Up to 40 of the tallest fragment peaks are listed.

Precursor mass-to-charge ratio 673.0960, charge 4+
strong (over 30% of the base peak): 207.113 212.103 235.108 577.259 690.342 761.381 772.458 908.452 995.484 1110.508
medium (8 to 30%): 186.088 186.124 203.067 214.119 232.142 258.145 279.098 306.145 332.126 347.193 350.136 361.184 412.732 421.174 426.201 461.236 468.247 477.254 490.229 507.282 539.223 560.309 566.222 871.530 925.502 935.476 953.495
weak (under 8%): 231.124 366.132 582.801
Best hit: [Formyl]-GKHRPTFTPNVDMGDHVVIVNAEK
Certainty: 30%
Other candidates: something unlisted 70%
Neutral mass: 2688.355 Da
Peak assignments:
y7	772.458
y4	461.236
b8-H2O	935.476
b4	507.282
y5	560.309
y2-H2O	258.145
b8^2+	477.254
y8	871.530
y3	347.193
int(PNVD)	426.201
a8	925.502
b2	214.119
a2	186.124
b8	953.495
b8-H2O^2+	468.247
y4^2+	231.124
b10^2+	582.801

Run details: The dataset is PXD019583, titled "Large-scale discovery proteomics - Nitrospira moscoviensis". Species: Nitrospira moscoviensis. Sample conditions: strain: M-1; genome: NZ_CP011801.1; material: cells; medium: NOB mineral salts medium with nitrite; setting: membrane bioreactor, steady state; extract: membrane protein fraction (DDM solubilised). The digest was prepared with trypsin. Acquisition instrument: Q Exactive.